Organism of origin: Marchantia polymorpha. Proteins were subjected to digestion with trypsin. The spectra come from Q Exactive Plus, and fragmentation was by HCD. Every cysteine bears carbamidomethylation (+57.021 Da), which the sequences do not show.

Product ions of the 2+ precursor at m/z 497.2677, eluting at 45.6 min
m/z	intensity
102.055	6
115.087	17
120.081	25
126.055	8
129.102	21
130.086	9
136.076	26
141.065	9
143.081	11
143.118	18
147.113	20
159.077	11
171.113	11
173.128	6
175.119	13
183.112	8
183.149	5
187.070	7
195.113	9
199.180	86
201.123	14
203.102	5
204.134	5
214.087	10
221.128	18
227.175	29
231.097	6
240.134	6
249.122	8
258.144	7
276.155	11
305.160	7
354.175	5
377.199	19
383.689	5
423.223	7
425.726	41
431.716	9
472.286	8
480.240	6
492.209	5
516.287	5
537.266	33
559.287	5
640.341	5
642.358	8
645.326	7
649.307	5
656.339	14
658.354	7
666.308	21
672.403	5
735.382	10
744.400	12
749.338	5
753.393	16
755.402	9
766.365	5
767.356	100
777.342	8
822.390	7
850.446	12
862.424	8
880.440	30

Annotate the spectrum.
767.356	y7+
199.180	a2+
537.266	y5+
880.440	y8+
227.175	b2+
120.081	Imm-F
129.102	y1-H2O+
666.308	y6+
147.113	y1+
159.077	EG-CO internal
276.155	y2+
130.086	y1-NH3+
431.716	y8-H2O++
862.424	y8-H2O+
258.144	y2-H2O+
187.070	EG internal
423.223	y3+
102.055	Imm-E
231.097	TE internal
480.240	y4+
203.102	TE-CO internal

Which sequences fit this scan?
ILTEGGFEK
Confidence: 99%

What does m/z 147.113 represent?
The annotation at m/z 147.113 is y1+, which stands for the last residue (K), charge 1+.

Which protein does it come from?
GRAM domain-containing protein (AXG93_392s1190, A0A176WSL9), residues 168 to 176.